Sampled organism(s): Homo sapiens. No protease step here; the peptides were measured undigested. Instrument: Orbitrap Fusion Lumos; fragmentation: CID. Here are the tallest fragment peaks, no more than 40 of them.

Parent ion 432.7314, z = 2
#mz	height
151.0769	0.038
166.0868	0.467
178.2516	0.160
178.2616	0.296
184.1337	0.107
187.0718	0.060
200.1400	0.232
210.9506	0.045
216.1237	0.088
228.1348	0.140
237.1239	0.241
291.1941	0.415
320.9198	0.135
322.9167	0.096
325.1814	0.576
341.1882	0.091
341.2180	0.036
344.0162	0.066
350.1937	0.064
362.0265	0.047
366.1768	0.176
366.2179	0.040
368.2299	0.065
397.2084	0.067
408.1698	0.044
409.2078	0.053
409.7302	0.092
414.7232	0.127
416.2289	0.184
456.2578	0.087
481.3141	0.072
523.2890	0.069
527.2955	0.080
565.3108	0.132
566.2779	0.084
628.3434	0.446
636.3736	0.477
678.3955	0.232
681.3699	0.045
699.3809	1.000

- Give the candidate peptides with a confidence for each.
  GEIRATAF (prob. 0.99)

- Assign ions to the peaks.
  y1 (166.0868), b2 (187.0718), y2 (237.1239), b7-H2O^2+ (341.1882), b7^2+ (350.1937), y4 (409.2078), b4 (456.2578), b5 (527.2955), y5 (565.3108), b6 (628.3434), y6 (678.3955), b7-H2O (681.3699), b7 (699.3809)

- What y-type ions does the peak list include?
  y1, y2, y4, y5 and y6.

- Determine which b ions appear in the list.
  b2, b4, b5, b6 and b7.

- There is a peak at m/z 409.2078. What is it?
  Peak m/z 409.2078 -> y4: the last 4 residues (ATAF), charge 1+.

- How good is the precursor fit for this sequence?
  The calculated m/z comes out at 432.7323, for an error of -2.2 ppm.